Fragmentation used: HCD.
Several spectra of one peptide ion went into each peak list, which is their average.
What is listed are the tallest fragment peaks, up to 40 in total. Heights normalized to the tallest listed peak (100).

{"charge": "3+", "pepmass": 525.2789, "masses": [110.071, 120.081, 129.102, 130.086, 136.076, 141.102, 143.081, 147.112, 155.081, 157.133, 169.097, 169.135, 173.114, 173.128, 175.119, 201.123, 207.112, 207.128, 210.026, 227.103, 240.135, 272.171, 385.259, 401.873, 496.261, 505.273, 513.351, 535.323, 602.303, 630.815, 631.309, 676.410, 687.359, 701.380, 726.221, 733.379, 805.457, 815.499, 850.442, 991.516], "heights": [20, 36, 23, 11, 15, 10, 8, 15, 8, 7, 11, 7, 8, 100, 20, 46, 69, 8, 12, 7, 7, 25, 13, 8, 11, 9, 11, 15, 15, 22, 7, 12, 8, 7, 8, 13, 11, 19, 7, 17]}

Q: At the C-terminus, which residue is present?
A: Arginine (R).

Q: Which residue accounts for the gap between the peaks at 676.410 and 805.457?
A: The peaks are 129.047 apart, matching glutamine (Q) with deamidation with residue mass 129.043.

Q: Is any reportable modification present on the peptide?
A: Yes, specifically deamidation on Q9.

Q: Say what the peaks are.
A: 175.12 = y1 +R | 272.17 = y2 +P | 385.26 = y3 +L | 513.35 = y4 +K | 676.41 = y5 +Y | 805.46 = y6 +Q(deam) | 991.52 = y8 +GE | 496.26 = y8^2+ | 602.30 = y10^2+ +PD | 630.82 = y11^2+ +G | 687.36 = y12^2+ +I | 201.12 = b2 +SL | 173.13 = a2 | 155.08 = GP internal | 136.08 = imm Y | 631.31 = y11^2+ isotope

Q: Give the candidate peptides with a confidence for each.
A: SLIGPDGEQ(deam)YKLPR [secure, 99%]

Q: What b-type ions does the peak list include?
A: b2.

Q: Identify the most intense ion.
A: The signal at m/z 173.128 is annotated a2: the first 2 residues (SL), charge 1+, minus CO.

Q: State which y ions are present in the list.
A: y1, y2, y3, y4, y5, y6, y8, y10, y11 and y12.